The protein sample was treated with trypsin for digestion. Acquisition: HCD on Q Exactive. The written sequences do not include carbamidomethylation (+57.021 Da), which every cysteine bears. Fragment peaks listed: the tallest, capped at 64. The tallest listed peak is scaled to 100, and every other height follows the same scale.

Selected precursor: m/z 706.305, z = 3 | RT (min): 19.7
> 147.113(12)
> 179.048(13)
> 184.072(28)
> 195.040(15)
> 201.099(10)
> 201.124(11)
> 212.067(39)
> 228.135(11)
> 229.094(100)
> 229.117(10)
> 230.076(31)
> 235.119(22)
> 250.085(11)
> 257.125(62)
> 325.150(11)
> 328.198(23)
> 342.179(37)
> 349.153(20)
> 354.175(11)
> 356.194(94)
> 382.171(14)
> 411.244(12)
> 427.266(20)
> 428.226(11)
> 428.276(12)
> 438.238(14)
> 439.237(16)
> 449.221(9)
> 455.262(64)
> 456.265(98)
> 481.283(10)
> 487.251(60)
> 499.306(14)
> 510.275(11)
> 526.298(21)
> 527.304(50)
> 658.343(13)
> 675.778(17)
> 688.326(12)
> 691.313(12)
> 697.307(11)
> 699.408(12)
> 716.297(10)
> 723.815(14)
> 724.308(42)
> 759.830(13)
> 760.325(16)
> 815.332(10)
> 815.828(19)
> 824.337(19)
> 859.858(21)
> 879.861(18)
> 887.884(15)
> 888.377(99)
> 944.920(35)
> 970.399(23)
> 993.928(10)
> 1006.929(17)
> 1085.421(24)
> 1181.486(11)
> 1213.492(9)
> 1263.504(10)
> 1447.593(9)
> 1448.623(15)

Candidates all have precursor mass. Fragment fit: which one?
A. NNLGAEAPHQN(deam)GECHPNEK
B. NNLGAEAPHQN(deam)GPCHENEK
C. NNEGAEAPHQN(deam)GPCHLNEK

A, i.e. NNLGAEAPHQN(deam)GECHPNEK. In terms of matched b and y ions, the counts are 16 for A, 14 for B and 4 for C.

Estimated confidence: 98%
Fragment ions: 147.113 y1, 487.251 y4, 970.399 y8, 1085.421 y9, 1213.492 y10, 675.778 y11++, 1447.593 y12, 724.308 y12++, 759.830 y13++, 824.337 y14++, 859.858 y15++, 888.377 y16++, 944.920 y17++, 229.094 b2, 342.179 b3, 815.828 b15++, 815.332 y14-H2O++, 879.861 y16-NH3++, 212.067 b2-NH3, 325.150 b3-NH3, 382.171 b4-NH3, 201.099 a2, 228.135 NL internal, 235.119 PH internal, 356.194 NLGA internal, 760.325 y13++ isotope